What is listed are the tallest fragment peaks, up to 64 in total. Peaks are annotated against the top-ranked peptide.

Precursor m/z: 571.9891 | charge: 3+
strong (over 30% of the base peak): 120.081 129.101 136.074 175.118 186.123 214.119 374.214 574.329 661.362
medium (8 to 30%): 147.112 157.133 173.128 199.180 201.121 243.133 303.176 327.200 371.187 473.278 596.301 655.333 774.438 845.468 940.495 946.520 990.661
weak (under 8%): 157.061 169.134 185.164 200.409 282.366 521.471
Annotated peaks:
175.118	y1
303.176	y2
374.214	y3
473.278	y4
574.329	y5
661.362	y6
774.438	y7
845.468	y8
946.520	y9
214.119	b2
327.200	b3
655.333	b6
940.495	b9
186.123	a2
173.128	internal IS-CO
201.121	internal IS
243.133	internal LE
371.187	internal LEQ
Proposed peptide: NVLEQAITAISTVAQR (prob. 0.99)
Theoretical neutral mass: 1712.9421 Da; Precursor mass error: +2.0 ppm; Backbone bonds with an ion: 12 of 15; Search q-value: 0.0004; Neutral mass: 1712.945 Da

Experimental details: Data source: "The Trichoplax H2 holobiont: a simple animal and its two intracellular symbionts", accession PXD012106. Organism: Trichoplax sp. H2. The sample: material: whole animals. Digestion was done with trypsin. Instrument: Q Exactive (fragmentation by HCD).